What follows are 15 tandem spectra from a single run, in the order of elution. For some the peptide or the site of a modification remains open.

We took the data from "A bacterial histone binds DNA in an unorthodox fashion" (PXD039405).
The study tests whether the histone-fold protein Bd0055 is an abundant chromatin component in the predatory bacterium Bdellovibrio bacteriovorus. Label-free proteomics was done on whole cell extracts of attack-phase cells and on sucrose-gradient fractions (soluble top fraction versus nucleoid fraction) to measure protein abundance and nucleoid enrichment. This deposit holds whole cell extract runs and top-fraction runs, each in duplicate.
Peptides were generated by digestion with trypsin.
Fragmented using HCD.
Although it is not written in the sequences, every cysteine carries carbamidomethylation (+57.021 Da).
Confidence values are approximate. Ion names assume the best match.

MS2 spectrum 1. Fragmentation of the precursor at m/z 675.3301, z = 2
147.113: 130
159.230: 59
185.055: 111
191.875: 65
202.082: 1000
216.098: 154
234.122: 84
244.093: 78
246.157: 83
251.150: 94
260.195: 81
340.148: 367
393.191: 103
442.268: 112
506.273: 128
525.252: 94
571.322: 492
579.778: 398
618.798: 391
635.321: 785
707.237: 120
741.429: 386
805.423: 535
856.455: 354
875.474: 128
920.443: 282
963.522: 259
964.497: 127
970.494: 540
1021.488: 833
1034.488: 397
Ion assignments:
246.157: y2 +AR
393.191: y3 +M[+15.9949]
506.273: y4 +L
635.321: y5 +E
805.423: y7 +GI
920.443: y8 +D
1034.488: y9 +N
202.082: b2 +SN
571.322: y5-64
856.455: y8-64
970.494: y9-64
185.055: b2-17
Peptide candidates:
  SNLNDGIELM[+15.9949]AR isolated at M+1 [99%]
Share of listed intensity explained: 55%
Source protein: Uncharacterized protein (B9G79_13870, A0A1Z3NAX9)

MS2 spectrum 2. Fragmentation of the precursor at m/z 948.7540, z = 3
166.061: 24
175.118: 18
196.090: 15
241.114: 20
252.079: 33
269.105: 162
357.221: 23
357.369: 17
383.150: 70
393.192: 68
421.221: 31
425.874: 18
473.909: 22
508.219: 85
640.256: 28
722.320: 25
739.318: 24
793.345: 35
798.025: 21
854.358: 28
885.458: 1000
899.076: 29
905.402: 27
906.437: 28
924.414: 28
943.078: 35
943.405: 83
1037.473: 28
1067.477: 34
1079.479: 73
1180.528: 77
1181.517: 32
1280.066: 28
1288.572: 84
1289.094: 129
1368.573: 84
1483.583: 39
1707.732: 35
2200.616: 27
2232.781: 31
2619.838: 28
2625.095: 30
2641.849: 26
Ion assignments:
175.118: y1 +R
393.192: y3 +MS
508.219: y4 +D
722.320: y6 +VD
793.345: y7 +A
1079.479: y10 +GTQ
1180.528: y11 +T
1368.573: y13 +GM
1707.732: y16 +SHD
854.358: y16^2
269.105: b2 +MH
383.150: b3 +N
640.256: b5 +EQ
739.318: b6 +V
924.414: b8 +QG
1037.473: b9 +L
241.114: a2
Peptide candidates:
  MHNEQVQGLVSHDGMTGTQAVDDMSR isolated at M+1 [98%]
Share of listed intensity explained: 32%
Source protein: NADH-quinone oxidoreductase subunit B (nuoB, Q6MIR4)

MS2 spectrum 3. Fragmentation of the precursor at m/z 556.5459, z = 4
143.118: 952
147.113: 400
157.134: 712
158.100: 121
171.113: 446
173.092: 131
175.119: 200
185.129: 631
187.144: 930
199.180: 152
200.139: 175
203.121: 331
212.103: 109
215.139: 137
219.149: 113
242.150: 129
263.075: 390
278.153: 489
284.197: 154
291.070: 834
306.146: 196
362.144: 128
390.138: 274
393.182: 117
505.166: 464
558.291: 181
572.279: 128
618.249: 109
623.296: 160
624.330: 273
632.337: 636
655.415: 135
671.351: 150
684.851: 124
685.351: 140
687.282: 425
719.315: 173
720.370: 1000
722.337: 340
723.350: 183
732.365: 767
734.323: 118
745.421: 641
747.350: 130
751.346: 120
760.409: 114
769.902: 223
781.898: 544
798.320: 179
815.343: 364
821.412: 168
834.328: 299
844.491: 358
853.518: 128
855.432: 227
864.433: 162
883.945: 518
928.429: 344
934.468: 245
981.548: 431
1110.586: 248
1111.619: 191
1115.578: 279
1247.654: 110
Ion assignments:
175.119: y1 +R
632.337: y5
745.421: y6 +I
844.491: y7 +V
981.548: y8 +H
1110.586: y9 +E
1247.654: y10 +H
624.330: y10^2
732.365: y12^2 +SE
781.898: y13^2 +V
855.432: y14^2 +F
883.945: y15^2 +G
934.468: y16^2 +T
171.113: b2 +GL
284.197: b3 +L
143.118: a2
306.146: int. TGF
Peptide candidates:
  GLLATGFVSEHEHVISEQLR isolated at M+1 [99%]
Share of listed intensity explained: 35%
Source protein: Inositol-1-monophosphatase (B9G79_02775, A0A1Z3N521)

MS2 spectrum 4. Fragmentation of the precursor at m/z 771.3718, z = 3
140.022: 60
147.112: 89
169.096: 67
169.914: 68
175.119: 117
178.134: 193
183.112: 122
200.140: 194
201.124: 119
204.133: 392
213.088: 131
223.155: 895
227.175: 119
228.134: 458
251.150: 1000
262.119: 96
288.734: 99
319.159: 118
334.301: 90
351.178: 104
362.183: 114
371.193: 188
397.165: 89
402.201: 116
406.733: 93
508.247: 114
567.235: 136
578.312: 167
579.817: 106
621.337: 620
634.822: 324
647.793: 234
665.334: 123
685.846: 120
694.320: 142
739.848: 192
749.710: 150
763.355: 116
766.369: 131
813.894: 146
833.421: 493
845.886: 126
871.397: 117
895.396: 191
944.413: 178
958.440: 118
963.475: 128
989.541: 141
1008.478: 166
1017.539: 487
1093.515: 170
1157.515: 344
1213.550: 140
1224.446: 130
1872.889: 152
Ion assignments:
147.112: y1 +K
204.133: y2 +G
319.159: y3 +D
567.235: y5 +TM[+15.9949]
944.413: y8 +ETF
1157.515: y10 +NV
647.793: y11^2 +H
739.848: y13^2 +LA
845.886: y15^2 +PD
251.150: b2 +HL
508.247: b4 +EQ
621.337: b5 +L
833.421: b7 +PD
1017.539: b9 +LA
634.822: b11^2 +HN
402.201: y4-64
1093.515: y10-64
813.894: y15-64^2
362.183: b3-18
351.178: b6-17^2
223.155: a2
989.541: a9
749.710: parent-64^3
213.088: int. PD
371.193: int. LEQ
Peptide candidates:
  HLEQLPDLAHNVETFTM[+15.9949]DGK isolated at M+1 [99%]
Share of listed intensity explained: 63%
Source protein: Uncharacterized protein (Bd1072, Q6MP00)

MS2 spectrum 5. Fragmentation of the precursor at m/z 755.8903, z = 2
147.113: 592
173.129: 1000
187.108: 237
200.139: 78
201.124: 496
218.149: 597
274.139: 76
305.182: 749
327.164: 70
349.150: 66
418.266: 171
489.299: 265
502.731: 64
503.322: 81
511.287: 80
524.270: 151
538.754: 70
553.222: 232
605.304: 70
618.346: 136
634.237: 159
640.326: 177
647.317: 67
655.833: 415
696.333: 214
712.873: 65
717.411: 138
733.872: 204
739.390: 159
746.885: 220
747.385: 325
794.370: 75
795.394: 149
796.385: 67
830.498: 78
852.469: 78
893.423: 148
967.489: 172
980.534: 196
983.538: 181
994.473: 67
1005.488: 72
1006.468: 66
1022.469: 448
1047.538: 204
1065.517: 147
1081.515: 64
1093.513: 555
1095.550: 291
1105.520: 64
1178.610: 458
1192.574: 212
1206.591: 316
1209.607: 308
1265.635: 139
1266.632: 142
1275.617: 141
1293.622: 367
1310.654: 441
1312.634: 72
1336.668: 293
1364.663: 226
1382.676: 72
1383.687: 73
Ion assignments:
147.113: y1 +K
218.149: y2 +A
305.182: y3 +S
418.266: y4 +L
489.299: y5 +A
618.346: y6 +E
717.411: y7 +V
830.498: y8 +I
1095.550: y10 +D[+21.9819]Q
1209.607: y11 +N
605.304: y11^2
1310.654: y12 +T
655.833: y12^2
201.124: b2 +SL
553.222: b5 +TND[+21.9819]
794.370: b7 +QI
893.423: b8 +V
1022.469: b9 +E
1093.513: b10 +A
1206.591: b11 +L
1293.622: b12 +S
1364.663: b13 +A
200.139: y2-18
1192.574: y11-17
647.317: y12-17^2
1275.617: b12-18
173.129: a2
994.473: a9
1065.517: a10
1265.635: a12
1336.668: a13
746.885: parent-18^2
747.385: parent-17^2
1266.632: a12 13C
Peptide candidates:
  SLTNDQIVEALSAK plus a sodium ion in place of a proton (+21.982 Da), site not determined [90%]
Source protein: Large ribosomal subunit protein bL12 (rplL, Q6MJ06)

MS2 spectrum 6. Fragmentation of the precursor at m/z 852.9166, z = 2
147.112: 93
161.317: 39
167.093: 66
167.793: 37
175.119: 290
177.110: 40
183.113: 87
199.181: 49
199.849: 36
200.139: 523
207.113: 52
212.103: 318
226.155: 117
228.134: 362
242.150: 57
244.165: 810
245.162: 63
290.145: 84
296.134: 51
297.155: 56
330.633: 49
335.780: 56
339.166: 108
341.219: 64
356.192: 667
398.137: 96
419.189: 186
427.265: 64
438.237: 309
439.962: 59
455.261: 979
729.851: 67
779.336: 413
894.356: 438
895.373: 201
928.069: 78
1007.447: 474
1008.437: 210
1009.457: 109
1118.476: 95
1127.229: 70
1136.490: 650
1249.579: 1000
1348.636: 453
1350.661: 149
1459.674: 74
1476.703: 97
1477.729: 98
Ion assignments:
175.119: y1 +R
290.145: y2 +D
419.189: y3 +E
779.336: y6 +CTV
894.356: y7 +D
1007.447: y8 +L
1136.490: y9 +E
1249.579: y10 +L
1348.636: y11 +V
1476.703: y12 +Q
228.134: b2 +NL
356.192: b3 +Q
455.261: b4 +V
1118.476: y9-18
1459.674: y12-17
729.851: y12-18^2
339.166: b3-17
438.237: b4-17
200.139: a2
427.265: a4
242.150: int. LQ
341.219: int. LQV
Peptide candidates:
  NLQVLELDCTVEDR isolated at M+1 [50%]
  NIQVLELDCTVEDR isolated at M+1 [50%]

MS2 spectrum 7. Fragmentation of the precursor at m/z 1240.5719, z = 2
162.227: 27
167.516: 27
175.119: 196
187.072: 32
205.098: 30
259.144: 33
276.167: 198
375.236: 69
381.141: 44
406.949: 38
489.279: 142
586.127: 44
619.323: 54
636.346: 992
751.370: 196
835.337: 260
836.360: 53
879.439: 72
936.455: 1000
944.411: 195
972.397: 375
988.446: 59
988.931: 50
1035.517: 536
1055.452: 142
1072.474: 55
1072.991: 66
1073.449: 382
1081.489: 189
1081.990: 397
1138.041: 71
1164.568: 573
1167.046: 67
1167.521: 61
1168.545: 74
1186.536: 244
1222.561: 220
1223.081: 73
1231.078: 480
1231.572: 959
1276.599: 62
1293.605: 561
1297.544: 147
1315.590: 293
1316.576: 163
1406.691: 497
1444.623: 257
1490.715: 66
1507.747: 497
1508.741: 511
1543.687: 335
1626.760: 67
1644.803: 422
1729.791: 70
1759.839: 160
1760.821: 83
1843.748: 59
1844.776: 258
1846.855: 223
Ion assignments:
175.119: y1 +R
276.167: y2 +T
375.236: y3 +V
489.279: y4 +N
636.346: y5 +F
751.370: y6 +D
879.439: y7 +Q
936.455: y8 +G
1035.517: y9 +V
1164.568: y10 +E
1293.605: y11 +E
1406.691: y12 +L
1507.747: y13 +T
1644.803: y14 +H
1759.839: y15 +D
1846.855: y16 +S
988.446: y17^2 +E
1081.489: y19^2 +GE
1138.041: y20^2 +I
205.098: b2 +FG
835.337: b8
972.397: b9 +H
1073.449: b10 +T
1186.536: b11 +L
1315.590: b12 +E
1444.623: b13 +E
1543.687: b14 +V
259.144: y2-17
619.323: y5-17
1276.599: y11-17
1490.715: y13-17
1626.760: y14-18
1072.474: y19-18^2
1072.991: y19-17^2
1055.452: b10-18
1168.545: b11-18
1297.544: b12-18
944.411: a9
1231.078: parent-18^2
1231.572: parent-17^2
187.072: int. GE
1081.990: y19^2 13C
1508.741: y13 13C
Peptide candidates:
  FGIGEESDHTLEEVGQDFNVTR isolated at M+1 [99%]
Share of listed intensity explained: 90%
Source protein: RNA polymerase sigma factor SigA (sigA, A0A150WRT7)

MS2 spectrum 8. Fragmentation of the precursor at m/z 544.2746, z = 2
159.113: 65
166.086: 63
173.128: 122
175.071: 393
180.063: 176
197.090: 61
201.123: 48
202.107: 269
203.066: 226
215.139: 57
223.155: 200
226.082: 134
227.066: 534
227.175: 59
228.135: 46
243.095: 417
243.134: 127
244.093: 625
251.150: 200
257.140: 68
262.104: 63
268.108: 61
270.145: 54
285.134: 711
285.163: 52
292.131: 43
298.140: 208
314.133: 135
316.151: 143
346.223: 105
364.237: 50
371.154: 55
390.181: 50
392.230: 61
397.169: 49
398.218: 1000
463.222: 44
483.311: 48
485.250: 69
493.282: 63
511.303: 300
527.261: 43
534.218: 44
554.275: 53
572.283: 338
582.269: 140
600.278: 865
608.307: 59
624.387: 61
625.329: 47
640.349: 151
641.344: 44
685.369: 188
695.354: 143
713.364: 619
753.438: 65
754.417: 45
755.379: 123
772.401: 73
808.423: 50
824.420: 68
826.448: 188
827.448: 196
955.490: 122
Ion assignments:
262.104: y2 +EN
625.329: y5 +HIL
772.401: y6 +F
203.066: b2 +DS
316.151: b3 +I
463.222: b4 +F
600.278: b5 +H
713.364: b6 +I
826.448: b7 +L
955.490: b8 +E
244.093: y2-18
608.307: y5-17
755.379: y6-17
298.140: b3-18
582.269: b5-18
695.354: b6-18
175.071: a2
572.283: a5
685.369: a6
364.237: int. HIL
398.218: int. IFH
485.250: int. SIFH
511.303: int. IFHI
827.448: b7 13C
Peptide candidates:
  DSIFHILEN [99%]
Share of listed intensity explained: 57%

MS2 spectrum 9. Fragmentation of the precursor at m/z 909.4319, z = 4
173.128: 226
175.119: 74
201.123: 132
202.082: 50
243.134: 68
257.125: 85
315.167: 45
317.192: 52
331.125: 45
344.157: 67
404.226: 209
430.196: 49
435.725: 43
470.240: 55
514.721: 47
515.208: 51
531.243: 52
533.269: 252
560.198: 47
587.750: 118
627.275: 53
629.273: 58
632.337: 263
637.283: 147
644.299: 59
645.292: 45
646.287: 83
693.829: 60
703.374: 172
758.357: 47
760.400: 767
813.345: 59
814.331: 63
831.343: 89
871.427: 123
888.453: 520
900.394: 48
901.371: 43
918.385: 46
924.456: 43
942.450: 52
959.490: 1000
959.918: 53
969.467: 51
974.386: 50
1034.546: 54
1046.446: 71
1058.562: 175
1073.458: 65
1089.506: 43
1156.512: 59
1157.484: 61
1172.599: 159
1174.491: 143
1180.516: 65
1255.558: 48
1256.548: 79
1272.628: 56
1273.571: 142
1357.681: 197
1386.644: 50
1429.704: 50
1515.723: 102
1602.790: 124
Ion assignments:
175.119: y1 +R
317.192: y3 +AA
404.226: y4 +S
533.269: y5 +E
632.337: y6 +V
703.374: y7 +A
760.400: y8 +G
888.453: y9 +Q
959.490: y10 +A
1058.562: y11 +V
1172.599: y12 +N
1357.681: y14 +GQ
1515.723: y16 +SA
1602.790: y17 +S
201.123: b2 +TV
315.167: b3 +N
430.196: b4 +D
531.243: b5 +T
645.292: b6 +N
831.343: b8 +DA
918.385: b9 +S
1046.446: b10 +Q
1174.491: b11 +Q
1273.571: b12 +V
1386.644: b13 +L
871.427: y9-17
435.725: y9-18^2
942.450: y10-17
627.275: b6-18
813.345: b8-18
814.331: b8-17
901.371: b9-17
1157.484: b11-17
1255.558: b12-18
1256.548: b12-17
173.128: a2
202.082: int. SN
243.134: int. LE
257.125: int. QQ
331.125: int. NDT
344.157: int. SQQ
Peptide candidates:
  TVNDTNDASQQVLEASNMLSSAGQNVAQGAVESAAR isolated at M+1 [95%]
Share of listed intensity explained: 81%
Source protein: Chemotaxis protein (B9G79_03905, A0A1Z3N5K8)

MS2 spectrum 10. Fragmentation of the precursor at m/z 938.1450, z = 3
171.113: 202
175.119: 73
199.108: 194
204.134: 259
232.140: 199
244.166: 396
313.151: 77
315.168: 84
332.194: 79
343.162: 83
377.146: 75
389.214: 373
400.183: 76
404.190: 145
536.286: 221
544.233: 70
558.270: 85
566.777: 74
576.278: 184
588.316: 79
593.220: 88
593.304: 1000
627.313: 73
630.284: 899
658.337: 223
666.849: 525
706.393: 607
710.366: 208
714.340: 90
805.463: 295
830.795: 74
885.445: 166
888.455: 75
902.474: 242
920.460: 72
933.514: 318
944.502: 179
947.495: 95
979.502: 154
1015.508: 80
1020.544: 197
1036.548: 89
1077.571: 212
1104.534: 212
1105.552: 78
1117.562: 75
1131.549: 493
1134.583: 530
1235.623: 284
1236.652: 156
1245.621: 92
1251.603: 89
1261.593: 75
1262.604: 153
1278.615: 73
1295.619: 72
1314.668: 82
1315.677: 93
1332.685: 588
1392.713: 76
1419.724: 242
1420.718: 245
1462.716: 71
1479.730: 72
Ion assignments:
204.134: y2 +GK
332.194: y3 +Q
389.214: y4 +G
536.286: y5 +F
593.304: y6 +G
706.393: y7 +I
805.463: y8 +V
933.514: y10 +GA
1020.544: y11 +S
1077.571: y12 +G
1134.583: y13 +G
1235.623: y14 +T
1332.685: y15 +P
666.849: y15^2
1419.724: y16 +S
710.366: y16^2
588.316: b6
902.474: b9 +SNI
1131.549: b11 +ND
1278.615: b12 +F
315.168: y3-17
576.278: y6-17
1117.562: y13-17
1314.668: y15-18
1315.677: y15-17
658.337: y15-17^2
1245.621: y26-17^2
885.445: b9-17
1261.593: b12-17
171.113: int. GL
199.108: int. PT
313.151: int. PTGG
343.162: int. IND
377.146: int. NDF
400.183: int. PTGGS
1262.604: b12-17 13C
1420.718: y16 13C
Peptide candidates:
  VGFNGLSNINDFLSPTGGSGAVIGFGQGK isolated at M+2 [99%]
Share of listed intensity explained: 70%
Source protein: Type II secretion system protein GspD (B9G79_10885, A0A1Z3N9B1)

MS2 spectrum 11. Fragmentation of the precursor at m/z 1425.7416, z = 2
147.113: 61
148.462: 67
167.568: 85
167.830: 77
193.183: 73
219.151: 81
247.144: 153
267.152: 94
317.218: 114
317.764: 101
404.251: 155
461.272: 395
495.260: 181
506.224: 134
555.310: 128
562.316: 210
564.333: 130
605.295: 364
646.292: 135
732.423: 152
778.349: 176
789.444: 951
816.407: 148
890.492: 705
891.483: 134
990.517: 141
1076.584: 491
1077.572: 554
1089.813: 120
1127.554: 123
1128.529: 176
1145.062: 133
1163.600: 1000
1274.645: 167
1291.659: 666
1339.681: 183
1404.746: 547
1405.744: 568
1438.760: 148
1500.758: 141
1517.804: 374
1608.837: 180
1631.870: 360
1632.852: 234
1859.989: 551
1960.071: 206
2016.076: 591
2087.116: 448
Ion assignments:
147.113: y1 +K
317.218: y3 +GI
404.251: y4 +S
461.272: y5 +G
562.316: y6 +T
732.423: y8 +GL
789.444: y9 +G
890.492: y10 +T
1076.584: y11 +W
1163.600: y12 +S
1291.659: y13 +Q
1404.746: y14 +L
1631.870: y16 +NL
1859.989: y18 +DL
2016.076: y20 +GV
2087.116: y21 +A
247.144: b2 +VF
605.295: b6
1274.645: y13-17
219.151: a2
1405.744: y14 13C
Peptide candidates:
  VFATDAGTAGVDLNLLQSWTGGLTGSGIK isolated at M+1 [99%]
Share of listed intensity explained: 67%
Source protein: Putative extracellular serine protease (Bd0376, Q6MQT4)

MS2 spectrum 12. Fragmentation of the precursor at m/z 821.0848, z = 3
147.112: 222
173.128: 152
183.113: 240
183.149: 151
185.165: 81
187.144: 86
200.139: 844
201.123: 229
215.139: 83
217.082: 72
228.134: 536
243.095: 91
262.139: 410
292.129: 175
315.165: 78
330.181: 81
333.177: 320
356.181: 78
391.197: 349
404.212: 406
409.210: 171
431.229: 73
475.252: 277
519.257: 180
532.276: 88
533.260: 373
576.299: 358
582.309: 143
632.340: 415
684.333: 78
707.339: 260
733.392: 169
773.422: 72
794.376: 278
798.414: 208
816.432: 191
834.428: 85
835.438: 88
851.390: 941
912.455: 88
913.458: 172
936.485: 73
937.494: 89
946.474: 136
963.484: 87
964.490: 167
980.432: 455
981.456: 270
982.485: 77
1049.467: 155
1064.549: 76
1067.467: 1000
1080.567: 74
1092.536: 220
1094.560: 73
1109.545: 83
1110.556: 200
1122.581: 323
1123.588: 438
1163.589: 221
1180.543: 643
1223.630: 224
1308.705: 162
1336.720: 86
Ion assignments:
147.112: y1 +K
262.139: y2 +D
333.177: y3 +A
404.212: y4 +A
475.252: y5 +A
576.299: y6 +T
707.339: y7 +M
794.376: y8 +S
851.390: y9 +G
980.432: y10 +E
1067.467: y11 +S
1180.543: y12 +I
228.134: b2 +NL
391.197: b3 +Y
519.257: b4 +Q
632.340: b5 +L
733.392: b6 +T
834.428: b7 +T
1080.567: b9 +FV
315.165: y3-18
1049.467: y11-18
816.432: b7-18
963.484: b8-18
964.490: b8-17
1163.589: b10-18
200.139: a2
173.128: int. VT-28
183.113: int. VT-18
187.144: int. LT-28
201.123: int. VT
215.139: int. LT
217.082: int. SE
292.129: int. YQ
835.438: b7 13C
Peptide candidates:
  NLYQLTTFVTVISEGSMTAAADK isolated at M+1 [99%]
Share of listed intensity explained: 70%

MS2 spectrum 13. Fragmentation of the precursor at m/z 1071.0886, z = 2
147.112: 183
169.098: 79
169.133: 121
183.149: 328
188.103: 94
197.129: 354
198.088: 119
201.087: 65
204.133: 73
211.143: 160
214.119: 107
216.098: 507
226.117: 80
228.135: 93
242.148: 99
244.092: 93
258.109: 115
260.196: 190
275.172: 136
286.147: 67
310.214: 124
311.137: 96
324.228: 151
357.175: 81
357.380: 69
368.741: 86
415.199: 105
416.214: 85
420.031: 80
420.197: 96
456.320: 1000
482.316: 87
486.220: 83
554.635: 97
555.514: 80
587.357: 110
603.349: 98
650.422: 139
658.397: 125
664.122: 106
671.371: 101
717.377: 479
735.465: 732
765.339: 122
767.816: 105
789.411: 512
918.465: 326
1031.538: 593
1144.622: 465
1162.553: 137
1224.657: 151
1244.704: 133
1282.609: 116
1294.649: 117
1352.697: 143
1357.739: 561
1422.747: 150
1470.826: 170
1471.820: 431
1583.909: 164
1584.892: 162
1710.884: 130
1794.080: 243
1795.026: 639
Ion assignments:
147.112: y1 +K
260.196: y2 +L
603.349: y5 +QNT
789.411: y7 +AD
918.465: y8 +E
1031.538: y9 +L
1144.622: y10 +L
1357.739: y12 +NV
1470.826: y13 +I
1583.909: y14 +L
216.098: b2 +NT
198.088: b2-18
188.103: a2
324.228: int. PIL
650.422: int. PILINV
1471.820: y13 13C
Peptide candidates:
  NTMPILINVLLEADQNTLK isolated at M+1 [98%]
Share of listed intensity explained: 37%
Source protein: Beta sliding clamp (B9G79_00140, A0A1Z3N3P9)

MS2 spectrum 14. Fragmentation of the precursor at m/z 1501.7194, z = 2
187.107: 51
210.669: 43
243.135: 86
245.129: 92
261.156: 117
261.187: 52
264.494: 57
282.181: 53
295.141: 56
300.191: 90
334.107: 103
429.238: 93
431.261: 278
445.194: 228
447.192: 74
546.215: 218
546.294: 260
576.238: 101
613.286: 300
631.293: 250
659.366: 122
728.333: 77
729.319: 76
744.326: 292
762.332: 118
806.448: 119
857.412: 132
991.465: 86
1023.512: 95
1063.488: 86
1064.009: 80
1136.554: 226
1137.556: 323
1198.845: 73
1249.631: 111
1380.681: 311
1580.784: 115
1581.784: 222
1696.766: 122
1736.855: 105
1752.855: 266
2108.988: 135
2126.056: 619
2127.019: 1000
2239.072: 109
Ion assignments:
261.156: y2 +NK
431.261: y4 +GL
546.294: y5 +D
659.366: y6 +L
806.448: y7 +F
1136.554: y10 +NSE
1249.631: y11 +I
1380.681: y12 +M
1580.784: y14 +SI
1752.855: y16 +GD
1063.488: y19^2 +PFE
2239.072: y20 +L
187.107: b2 +SV
300.191: b3 +L
429.238: b4 +E
631.293: b6 +SD
762.332: b7 +M
2108.988: y19-17
282.181: b3-18
613.286: b6-18
744.326: b7-18
857.412: b8-18
243.135: int. LE
245.129: int. ML
334.107: int. SDM
445.194: int. LESD
447.192: int. SDML
546.215: int. PFEGD
1137.556: y10 13C
1581.784: y14 13C
Peptide candidates:
  SVLESDMLPFEGDSIMINSEFLDGLNK isolated at M+2 [99%]
Share of listed intensity explained: 65%
Source protein: Leucine--tRNA ligase (leuS, Q6MQU3)

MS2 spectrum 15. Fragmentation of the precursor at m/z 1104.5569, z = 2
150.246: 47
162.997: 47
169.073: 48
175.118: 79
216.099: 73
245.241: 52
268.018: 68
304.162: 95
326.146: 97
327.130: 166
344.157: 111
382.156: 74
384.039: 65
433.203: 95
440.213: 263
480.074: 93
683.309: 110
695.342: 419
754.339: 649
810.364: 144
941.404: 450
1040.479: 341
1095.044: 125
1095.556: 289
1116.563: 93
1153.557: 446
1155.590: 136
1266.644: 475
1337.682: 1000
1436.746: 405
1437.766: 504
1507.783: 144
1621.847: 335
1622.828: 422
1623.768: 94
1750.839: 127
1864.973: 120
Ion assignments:
175.118: y1 +R
304.162: y2 +E
433.203: y3 +E
695.342: y5 +YV
810.364: y6 +D
941.404: y7 +M
1040.479: y8 +V
1153.557: y9 +L
1266.644: y10 +L
1337.682: y11 +A
1436.746: y12 +V
1507.783: y13 +A
1621.847: y14 +N
216.099: b2 +QS
344.157: b4 +GA
326.146: b4-18
327.130: b4-17
440.213: b5-17
683.309: b7-17
754.339: b8-17
1095.044: parent-18^2
1095.556: parent-17^2
Peptide candidates:
  QSGALENAVALLVMDYVEER isolated at M+1 [99%]
Share of listed intensity explained: 76%
Source protein: Uncharacterized protein (B9G79_13675, A0A1Z3NAT4)